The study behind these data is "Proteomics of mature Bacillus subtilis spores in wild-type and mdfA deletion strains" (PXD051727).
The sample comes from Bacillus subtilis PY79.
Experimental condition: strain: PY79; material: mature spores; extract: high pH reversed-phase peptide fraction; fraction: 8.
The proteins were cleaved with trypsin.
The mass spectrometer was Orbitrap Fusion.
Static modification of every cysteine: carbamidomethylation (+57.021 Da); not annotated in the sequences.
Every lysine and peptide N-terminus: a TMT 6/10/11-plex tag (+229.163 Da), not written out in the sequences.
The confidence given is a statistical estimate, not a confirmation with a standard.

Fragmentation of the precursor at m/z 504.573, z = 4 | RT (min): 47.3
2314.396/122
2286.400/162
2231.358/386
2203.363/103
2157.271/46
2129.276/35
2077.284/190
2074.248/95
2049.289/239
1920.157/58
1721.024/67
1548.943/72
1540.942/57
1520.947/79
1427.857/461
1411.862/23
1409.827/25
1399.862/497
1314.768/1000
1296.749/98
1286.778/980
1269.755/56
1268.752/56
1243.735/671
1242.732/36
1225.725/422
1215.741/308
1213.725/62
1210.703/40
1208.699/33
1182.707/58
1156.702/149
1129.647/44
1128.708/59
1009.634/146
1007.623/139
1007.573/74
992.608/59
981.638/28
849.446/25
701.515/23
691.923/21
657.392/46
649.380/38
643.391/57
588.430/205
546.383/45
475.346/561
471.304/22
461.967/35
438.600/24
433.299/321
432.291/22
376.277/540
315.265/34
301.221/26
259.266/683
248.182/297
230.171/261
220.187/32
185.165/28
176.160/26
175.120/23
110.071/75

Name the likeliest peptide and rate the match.
RKHEFSALLVK (prob. 99%)

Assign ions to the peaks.
110.071 Imm-H, 230.171 cleaved tag, 376.277 y1, 475.346 y2, 588.430 y3, 649.380 b7-17(2+), 701.515 y4, 981.638 a4, 992.608 b4-17, 1009.634 b4, 1128.708 a5, 1156.702 b5, 1215.741 a6, 1225.725 b6-18, 1243.735 b6, 1286.778 a7, 1314.768 b7, 1399.862 a8, 1427.857 b8, 1540.942 b9

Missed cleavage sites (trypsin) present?
Missed cleavage count: 2; located after R1 and K2.

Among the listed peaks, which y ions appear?
y1, y2, y3 and y4.